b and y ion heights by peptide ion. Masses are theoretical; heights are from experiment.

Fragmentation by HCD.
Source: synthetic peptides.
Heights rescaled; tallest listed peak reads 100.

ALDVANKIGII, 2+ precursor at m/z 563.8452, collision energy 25
-----
1) 132.10 (39%) [y1]
2) 185.13 (56%) [b2]
3) 245.19 (9%) [y2]
4) 300.16 (95%) [b3]
5) 302.21 (4%) [y3]
6) 399.22 (24%) [b4]
7) 413.25 (3%) [b8^2]
8) 414.27 (4%) [y8^2]
9) 415.29 (4%) [y4]
10) 441.76 (12%) [b9^2]
11) 470.26 (14%) [b5]
12) 471.78 (4%) [y9^2]
13) 498.30 (7%) [b10^2]
14) 528.33 (4%) [y10^2]
15) 543.39 (10%) [y5]
16) 584.30 (5%) [b6]
17) 657.43 (43%) [y6]
18) 712.40 (6%) [b7]
19) 728.47 (100%) [y7]
20) 825.48 (17%) [b8]
21) 827.53 (30%) [y8]
22) 882.50 (62%) [b9]
23) 942.56 (85%) [y9]
24) 995.59 (34%) [b10]
-----

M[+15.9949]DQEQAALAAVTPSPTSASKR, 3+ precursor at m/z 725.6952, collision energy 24
-----
1) 175.12 (2%) [y1]
2) 263.07 (17%) [b2]
3) 373.71 (10%) [y7^2]
4) 390.25 (1%) [y3]
5) 391.13 (16%) [b3]
6) 417.23 (2%) [y8^2]
7) 461.28 (1%) [y4]
8) 465.75 (57%) [y9^2]
9) 516.28 (41%) [y10^2]
10) 520.17 (11%) [b4]
11) 548.32 (1%) [y5]
12) 565.81 (8%) [y11^2]
13) 601.33 (12%) [y12^2]
14) 636.85 (15%) [y13^2]
15) 648.23 (6%) [b5]
16) 693.39 (10%) [y14^2]
17) 719.27 (6%) [b6]
18) 728.91 (19%) [y15^2]
19) 746.42 (14%) [y7]
20) 764.43 (24%) [y16^2]
21) 790.30 (12%) [b7]
22) 828.46 (24%) [y17^2]
23) 833.45 (6%) [y8]
24) 892.98 (29%) [y18^2]
25) 903.39 (9%) [b8]
26) 930.50 (100%) [y9]
27) 957.01 (19%) [y19^2]
28) 974.42 (9%) [b9]
29) 1014.52 (9%) [y20^2]
30) 1031.55 (34%) [y10]
31) 1045.46 (16%) [b10]
32) 1130.62 (8%) [y11]
33) 1144.53 (5%) [b11]
34) 1201.65 (5%) [y12]
35) 1245.58 (3%) [b12]
36) 1272.69 (2%) [y13]
-----

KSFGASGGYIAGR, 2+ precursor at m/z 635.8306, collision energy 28
-----
1) 175.12 (7%) [y1]
2) 216.13 (26%) [b2]
3) 232.14 (5%) [y2]
4) 303.18 (12%) [y3]
5) 363.20 (9%) [b3]
6) 416.26 (7%) [y4]
7) 420.22 (5%) [b4]
8) 491.26 (17%) [b5]
9) 528.27 (8%) [y11^2]
10) 571.78 (5%) [y12^2]
11) 578.29 (10%) [b6]
12) 579.32 (6%) [y5]
13) 635.31 (64%) [b7]
14) 693.37 (38%) [y7]
15) 780.40 (62%) [y8]
16) 851.44 (26%) [y9]
17) 855.40 (6%) [b9]
18) 908.46 (69%) [y10]
19) 968.48 (6%) [b10]
20) 1039.52 (4%) [b11]
21) 1055.53 (75%) [y11]
22) 1096.54 (2%) [b12]
23) 1142.56 (100%) [y12]
-----

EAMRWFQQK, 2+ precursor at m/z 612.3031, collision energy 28
-----
1) 147.11 (31%) [y1]
2) 201.09 (10%) [b2]
3) 275.17 (26%) [y2]
4) 403.23 (9%) [y3]
5) 411.19 (3%) [b6^2]
6) 475.22 (8%) [b7^2]
7) 488.23 (17%) [b4]
8) 512.26 (8%) [y7^2]
9) 539.25 (10%) [b8^2]
10) 547.78 (24%) [y8^2]
11) 550.30 (10%) [y4]
12) 674.31 (15%) [b5]
13) 736.38 (12%) [y5]
14) 821.38 (47%) [b6]
15) 892.48 (6%) [y6]
16) 949.43 (100%) [b7]
17) 1023.52 (9%) [y7]
18) 1077.49 (44%) [b8]
-----

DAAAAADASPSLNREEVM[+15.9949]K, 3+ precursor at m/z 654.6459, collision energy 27
-----
1) 147.11 (6%) [y1]
2) 187.07 (48%) [b2]
3) 258.11 (66%) [b3]
4) 294.15 (5%) [y2]
5) 329.15 (44%) [b4]
6) 393.22 (3%) [y3]
7) 400.18 (22%) [b5]
8) 471.22 (6%) [b6]
9) 609.81 (17%) [y10^2]
10) 653.33 (20%) [y11^2]
11) 688.85 (31%) [y12^2]
12) 746.36 (56%) [y13^2]
13) 781.88 (91%) [y14^2]
14) 817.40 (100%) [y15^2]
15) 852.91 (61%) [y16^2]
16) 888.43 (26%) [y17^2]
17) 1218.61 (6%) [y10]
-----

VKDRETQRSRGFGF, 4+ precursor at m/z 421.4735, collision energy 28
-----
1) 166.09 (6%) [y1]
2) 223.11 (1%) [y2]
3) 228.17 (1%) [b2]
4) 447.57 (4%) [y11^3]
5) 485.91 (31%) [y12^3]
6) 506.60 (2%) [b13^3]
7) 507.28 (2%) [b8^2]
8) 528.27 (1%) [y9^2]
9) 528.61 (100%) [y13^3]
10) 592.79 (1%) [y10^2]
-----

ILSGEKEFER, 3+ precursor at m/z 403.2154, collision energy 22
-----
1) 175.12 (1%) [y1]
2) 226.12 (1%) [y3^2]
3) 227.18 (7%) [b2]
4) 304.16 (1%) [y2]
5) 314.21 (1%) [b3]
6) 354.69 (1%) [y5^2]
7) 379.21 (1%) [b7^2]
8) 419.21 (1%) [y6^2]
9) 447.72 (4%) [y7^2]
10) 451.23 (2%) [y3]
11) 491.24 (100%) [y8^2]
12) 500.27 (1%) [b5]
13) 547.78 (38%) [y9^2]
14) 580.27 (2%) [y4]
15) 628.37 (1%) [b6]
16) 708.37 (1%) [y5]
17) 837.41 (1%) [y6]
18) 894.43 (1%) [y7]
19) 981.46 (1%) [y8]
-----

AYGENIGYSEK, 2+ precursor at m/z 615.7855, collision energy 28
-----
1) 147.11 (4%) [y1]
2) 235.11 (29%) [b2]
3) 276.16 (3%) [y2]
4) 292.13 (10%) [b3]
5) 363.19 (16%) [y3]
6) 405.70 (1%) [y7^2]
7) 421.17 (3%) [b4]
8) 470.22 (1%) [y8^2]
9) 498.74 (1%) [y9^2]
10) 526.25 (7%) [y4]
11) 535.21 (2%) [b5]
12) 580.27 (13%) [y10^2]
13) 583.27 (45%) [y5]
14) 648.30 (3%) [b6]
15) 696.36 (12%) [y6]
16) 705.32 (1%) [b7]
17) 810.40 (23%) [y7]
18) 868.38 (1%) [b8]
19) 939.44 (10%) [y8]
20) 996.46 (100%) [y9]
21) 1159.53 (2%) [y10]
-----

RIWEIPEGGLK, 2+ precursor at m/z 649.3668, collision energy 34
-----
1) 147.11 (62%) [y1]
2) 260.20 (18%) [y2]
3) 270.19 (4%) [b2]
4) 317.22 (16%) [y3]
5) 349.70 (1%) [b5^2]
6) 374.24 (53%) [y4]
7) 398.23 (2%) [b6^2]
8) 456.27 (5%) [b3]
9) 491.26 (2%) [b8^2]
10) 503.28 (9%) [y5]
11) 519.77 (2%) [b9^2]
12) 585.31 (86%) [b4]
13) 600.34 (77%) [y6]
14) 698.40 (97%) [b5]
15) 713.42 (13%) [y7]
16) 795.45 (3%) [b6]
17) 842.46 (4%) [y8]
18) 924.49 (36%) [b7]
19) 981.52 (15%) [b8]
20) 1028.54 (7%) [y9]
21) 1038.54 (100%) [b9]
22) 1141.63 (4%) [y10]
23) 1151.62 (33%) [b10]
-----

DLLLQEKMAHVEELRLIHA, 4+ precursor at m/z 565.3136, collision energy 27
-----
1) 227.11 (5%) [y2]
2) 229.12 (34%) [b2]
3) 342.20 (18%) [b3]
4) 361.74 (16%) [y6^2]
5) 406.23 (3%) [y10^3]
6) 429.91 (1%) [y11^3]
7) 455.29 (2%) [b4]
8) 473.59 (2%) [y12^3]
9) 486.27 (1%) [b8^2]
10) 490.78 (2%) [y8^2]
11) 516.29 (5%) [y13^3]
12) 540.31 (7%) [y9^2]
13) 559.30 (10%) [y14^3]
14) 590.31 (4%) [b10^2]
15) 601.99 (23%) [y15^3]
16) 602.66 (8%) [b15^3]
17) 608.84 (5%) [y10^2]
18) 639.68 (79%) [y16^3]
19) 640.35 (44%) [b16^3]
20) 644.36 (4%) [y11^2]
21) 677.38 (100%) [y17^3]
22) 678.05 (57%) [b17^3]
23) 704.37 (2%) [b12^2]
24) 709.88 (4%) [y12^2]
25) 712.39 (2%) [b6]
26) 715.07 (1%) [y18^3]
27) 723.73 (3%) [b18^3]
28) 768.89 (9%) [b13^2]
29) 773.93 (2%) [y13^2]
30) 838.45 (3%) [y14^2]
31) 903.48 (2%) [b15^2]
32) 980.55 (2%) [y8]
33) 1016.57 (1%) [b17^2]
-----